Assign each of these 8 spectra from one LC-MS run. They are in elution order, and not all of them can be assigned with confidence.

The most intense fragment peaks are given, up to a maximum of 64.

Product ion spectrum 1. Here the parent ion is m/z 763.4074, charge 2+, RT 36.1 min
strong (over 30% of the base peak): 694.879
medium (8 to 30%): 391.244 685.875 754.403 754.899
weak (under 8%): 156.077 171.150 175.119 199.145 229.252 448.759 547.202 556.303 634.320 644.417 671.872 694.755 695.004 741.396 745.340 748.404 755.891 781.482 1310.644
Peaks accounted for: y1 +H at 156.08 | y6 at 781.48 | y6^2 at 391.24 | y7^2 +D at 448.76 | y9^2 +TN at 556.30 | b2 +VV at 199.15 | b7 at 745.34 | b12^2 at 685.88 | y11-NH3 at 1310.64 | a2 at 171.15 | parent-H2O^2 at 754.40 | parent-NH3^2 at 754.90
Likeliest peptide: VVSETNDTRVLRH
Reliability: 0.90
From protein: Keratin, type I cytoskeletal 18 (Krt18, P05784); Order not fixed by the main ion series: S3-E4, T5-N6, T8-R12

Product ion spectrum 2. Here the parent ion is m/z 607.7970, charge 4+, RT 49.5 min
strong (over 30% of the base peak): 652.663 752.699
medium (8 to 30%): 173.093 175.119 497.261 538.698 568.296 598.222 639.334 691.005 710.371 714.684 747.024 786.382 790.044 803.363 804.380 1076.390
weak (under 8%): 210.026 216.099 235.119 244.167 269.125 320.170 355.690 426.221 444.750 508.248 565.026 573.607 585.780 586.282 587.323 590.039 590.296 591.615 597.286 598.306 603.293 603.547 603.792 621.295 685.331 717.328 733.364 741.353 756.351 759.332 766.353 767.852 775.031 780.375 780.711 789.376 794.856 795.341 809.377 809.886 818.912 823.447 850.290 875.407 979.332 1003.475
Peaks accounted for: y1 +R at 175.12 | y3 +NH at 426.22 | y4 +A at 497.26 | y5 +A at 568.30 | y6 +A at 639.33 | y6^2 at 320.17 | y7 +A at 710.37 | y7^2 at 355.69 | y8 +L at 823.45 | y11^2 +RGH at 587.32 | y16^2 at 818.91 | y17^3 +R at 598.31 | y18^3 +Y at 652.66 | y19^3 +D at 691.01 | y20^3 +A at 714.68 | y21^3 +N at 752.70 | y22^3 +T at 786.38 | y22^4 at 590.04 | b2 +AT at 173.09 | b15^2 at 803.36 | b16^3 +L at 573.61 | b17^3 +A at 597.29 | b3-H2O at 269.13 | b15-NH3^2 at 794.86 | parent-H2O^4 at 603.29 | parent-NH3^4 at 603.55 | internal-TN at 216.10
Likeliest peptide: ATNADYRGSGFDRGHLAAAANHR
Reliability: 0.99
From protein: Endonuclease G, mitochondrial (Endog, O08600); Order not fixed by the main ion series: G8-D12, R13-H15, N21-H22

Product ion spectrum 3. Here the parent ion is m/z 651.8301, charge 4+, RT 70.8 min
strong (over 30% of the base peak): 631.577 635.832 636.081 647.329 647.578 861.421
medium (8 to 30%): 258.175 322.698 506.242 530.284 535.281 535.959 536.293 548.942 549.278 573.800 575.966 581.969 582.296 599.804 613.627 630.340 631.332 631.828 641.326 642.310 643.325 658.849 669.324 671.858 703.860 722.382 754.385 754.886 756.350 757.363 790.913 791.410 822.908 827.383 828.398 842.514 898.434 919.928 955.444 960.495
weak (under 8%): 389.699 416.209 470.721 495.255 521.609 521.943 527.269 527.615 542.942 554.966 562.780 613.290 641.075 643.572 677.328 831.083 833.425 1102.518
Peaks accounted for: y4^2 at 258.18 | y5^2 +E at 322.70 | y10^2 at 573.80 | y11^2 +L at 630.34 | y12^2 +M(ox) at 703.86 | y13^2 +T at 754.39 | y14^2 +H at 822.91 | y14^3 at 548.94 | y15^3 +V at 581.97 | y21^3 at 831.08 | b7 at 861.42 | b8 +V at 960.50 | b9^2 +H at 549.28 | b10^2 +T at 599.80 | y12-CH4SO^2 at 671.86 | y13-CH4SO^2 at 722.38 | y14-CH4SO^2 at 790.91 | a7 at 833.43 | parent-CH4SO^4 at 635.83 | parent-H2O^4 at 647.33 | parent-NH3^4 at 647.58 | parent-CH4SO^4 isotope at 636.08 | y13^2 isotope at 754.89 | y14-CH4SO^2 isotope at 791.41
Likeliest peptide: LGQYRNEVHTM(ox)LGQSTEEIRAR
Reliability: 0.90
From protein: Apolipoprotein E (Apoe, P08226); Order not fixed by the main ion series: G2-E7, G13-E17, I19-R22

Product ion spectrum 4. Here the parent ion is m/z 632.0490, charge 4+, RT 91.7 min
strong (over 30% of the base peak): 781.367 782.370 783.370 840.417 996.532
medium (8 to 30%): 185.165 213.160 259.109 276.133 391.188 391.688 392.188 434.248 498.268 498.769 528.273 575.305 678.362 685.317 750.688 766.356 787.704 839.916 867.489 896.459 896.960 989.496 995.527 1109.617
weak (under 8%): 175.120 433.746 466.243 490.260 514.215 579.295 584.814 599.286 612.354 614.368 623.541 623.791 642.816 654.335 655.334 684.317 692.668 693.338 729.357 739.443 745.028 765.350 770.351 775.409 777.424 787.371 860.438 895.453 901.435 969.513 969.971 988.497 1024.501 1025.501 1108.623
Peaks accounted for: y4 at 579.30 | y5 +V at 678.36 | y10^2 at 642.82 | y11^2 +T at 693.34 | y15^2 at 901.44 | y16^2 +H at 969.97 | y17^3 +H at 692.67 | y19^3 +SS at 750.69 | b2 +FQ at 276.13 | b9^2 at 514.22 | y6-CH4SO at 777.42 | b2-NH3 at 259.11 | b14-NH3^2 at 770.35
Likeliest peptide: FQSSHHSTDITSLDQYVERM(ox)K
Reliability: 0.90
From protein: Endoplasmin (Hsp90b1, P08113); Order not fixed by the main ion series: F1-Q2, S7-D9, S12-Y16, E18-K21

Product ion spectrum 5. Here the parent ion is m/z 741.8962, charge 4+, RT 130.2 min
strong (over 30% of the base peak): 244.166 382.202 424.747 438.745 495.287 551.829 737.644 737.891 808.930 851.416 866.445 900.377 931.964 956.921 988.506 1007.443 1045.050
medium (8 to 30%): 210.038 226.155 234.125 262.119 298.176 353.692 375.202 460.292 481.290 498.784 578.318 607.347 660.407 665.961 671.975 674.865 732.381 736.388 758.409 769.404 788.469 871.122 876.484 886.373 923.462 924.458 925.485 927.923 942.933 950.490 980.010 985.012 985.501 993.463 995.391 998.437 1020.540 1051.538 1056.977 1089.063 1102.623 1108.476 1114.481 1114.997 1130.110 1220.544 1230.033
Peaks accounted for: y4 at 460.29 | y6 +SL at 660.41 | y7 +Q at 788.47 | y9^2 +AH at 498.78 | y13^2 at 758.41 | y14^2 +T at 808.93 | y15^2 +D at 866.45 | y16^2 +M at 931.96 | y17^2 +L at 988.51 | y18^2 +L at 1045.05 | y20^2 +GL at 1130.11 | b5 at 578.32 | b6^2 +Q at 353.69 | b7^2 +G at 382.20 | b8 +L at 876.48 | b8^2 at 438.75 | b9^2 +L at 495.29 | b10^2 +L at 551.83 | b12^2 +MD at 674.87 | b17^2 at 985.01 | b18^2 +A at 1020.54 | b19^2 +H at 1089.06 | y16-NH3^2 at 923.46 | parent-NH3^4 at 737.64 | parent-NH3^4 isotope at 737.89
Likeliest peptide: AVRNHQGLLLMDTTFRDAHQSLLATR
Reliability: 0.99
Order not fixed by the main ion series: A1-H5, T14-D17, S21-L22, L23-R26

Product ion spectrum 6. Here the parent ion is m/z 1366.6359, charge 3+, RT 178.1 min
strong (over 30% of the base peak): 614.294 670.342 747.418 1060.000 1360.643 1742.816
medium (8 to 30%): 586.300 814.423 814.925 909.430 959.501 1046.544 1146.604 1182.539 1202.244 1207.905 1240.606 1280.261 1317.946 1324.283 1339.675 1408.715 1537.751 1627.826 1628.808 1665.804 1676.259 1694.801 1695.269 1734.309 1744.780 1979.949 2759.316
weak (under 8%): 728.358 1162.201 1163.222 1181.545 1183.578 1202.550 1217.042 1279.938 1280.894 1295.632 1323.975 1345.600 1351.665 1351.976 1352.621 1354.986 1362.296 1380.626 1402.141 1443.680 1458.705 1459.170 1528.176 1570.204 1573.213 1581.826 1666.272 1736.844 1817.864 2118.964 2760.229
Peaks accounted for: y6 at 747.42 | y8 +PD at 959.50 | y9 +S at 1046.54 | y10 +H at 1183.58 | y11 +G at 1240.61 | y12 +V at 1339.68 | y12^2 at 670.34 | y16 at 1817.86 | y16^2 at 909.43 | y19 +ATE at 2118.96 | y19^2 at 1060.00 | y22^2 +GAD at 1181.55 | y23^2 +A at 1217.04 | y25^2 +EQ at 1345.60 | y26^2 +L at 1402.14 | y27^2 +L at 1458.71 | y33^2 at 1742.82 | b5 at 614.29 | b11 at 1182.54 | b12 +L at 1295.63 | b13 +L at 1408.72 | b14 +E at 1537.75 | b15 +Q at 1665.80 | b16 +A at 1736.84 | b19 +GAD at 1979.95 | b30^2 at 1570.20 | b32^2 +PD at 1676.26 | y33-NH3^2 at 1734.31 | a5 at 586.30 | parent-H2O^3 at 1360.64
Likeliest peptide: FLSEHPGGEEVLLEQAGADATESFEDVGHSPDAREMLK
Reliability: 0.90
From protein: Cytochrome b5 type B (Cyb5b, Q9CQX2); Order not fixed by the main ion series: F1-H5, P6-V11, G17-D19, A20-E22, S23-D26, P31-D32, A33-K38

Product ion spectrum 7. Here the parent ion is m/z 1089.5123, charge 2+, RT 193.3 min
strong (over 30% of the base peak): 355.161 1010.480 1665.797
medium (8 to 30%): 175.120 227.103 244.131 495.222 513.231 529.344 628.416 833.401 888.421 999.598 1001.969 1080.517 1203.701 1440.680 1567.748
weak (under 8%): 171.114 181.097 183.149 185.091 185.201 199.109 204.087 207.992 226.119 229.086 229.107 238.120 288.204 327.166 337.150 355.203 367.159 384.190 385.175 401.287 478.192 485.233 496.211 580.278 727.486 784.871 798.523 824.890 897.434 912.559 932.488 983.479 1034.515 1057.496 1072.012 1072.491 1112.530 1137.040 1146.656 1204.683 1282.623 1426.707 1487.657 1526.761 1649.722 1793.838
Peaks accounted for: y1 +R at 175.12 | y13 at 1665.80 | y13^2 at 833.40 | y14 +Q at 1793.84 | b7 at 897.43 | y13-NH3^2 at 824.89 | y14-H2O^2 at 888.42 | b4-H2O at 495.22 | b4-NH3 at 496.21 | parent-H2O^2 at 1080.52
Likeliest peptide: QQQQQQQQQQQHQQSNR
Reliability: 0.40

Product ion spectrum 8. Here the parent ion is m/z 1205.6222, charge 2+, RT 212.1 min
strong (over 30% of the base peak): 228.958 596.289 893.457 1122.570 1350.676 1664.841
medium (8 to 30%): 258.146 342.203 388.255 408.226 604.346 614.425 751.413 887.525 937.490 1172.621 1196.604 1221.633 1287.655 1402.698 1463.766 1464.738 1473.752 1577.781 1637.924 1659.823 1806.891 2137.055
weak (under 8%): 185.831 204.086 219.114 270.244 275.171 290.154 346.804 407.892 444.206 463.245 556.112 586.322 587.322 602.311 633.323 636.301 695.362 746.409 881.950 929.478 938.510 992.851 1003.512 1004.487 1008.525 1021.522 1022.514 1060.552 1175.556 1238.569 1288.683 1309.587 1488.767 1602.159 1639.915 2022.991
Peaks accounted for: y2 +QK at 275.17 | y3 +L at 388.26 | y5 +LL at 614.43 | y8 +TGD at 887.53 | y12 at 1287.66 | y13 +D at 1402.70 | y14 +A at 1473.75 | y15 +W at 1659.82 | y16 +F at 1806.89 | b6 at 604.35 | b7 +F at 751.41 | b8 +W at 937.49 | b9 +A at 1008.53 | b11 +DD at 1238.57 | b19 at 2022.99 | y2-NH3 at 258.15 | b6-NH3 at 587.32 | parent-H2O^2 at 1196.60 | internal-DLL at 342.20
Likeliest peptide: KGGFTIFWADDGLDTGDLLLQK
Reliability: 0.90
From protein: Cytosolic 10-formyltetrahydrofolate dehydrogenase (Aldh1l1, Q8R0Y6); Order not fixed by the main ion series: K1-I6, G12-D14, T15-D17, Q21-K22

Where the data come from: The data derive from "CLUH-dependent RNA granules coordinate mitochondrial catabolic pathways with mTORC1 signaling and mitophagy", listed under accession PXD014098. The sample originates from Mus musculus. The study asks how the mRNA-binding protein CLUH organises mitochondrial metabolism in liver cells in response to nutrients. Label-free proteomics compared primary hepatocytes from liver-specific Cluh knockout mice and wild-type littermates, under basal glucose-rich medium and after 2 h of HBSS starvation. Sample details: material: primary hepatocytes; genotype: liver-specific Cluh knockout. Peptides were generated by digestion with trypsin. MS instrument: Q Exactive | fragmentation: HCD.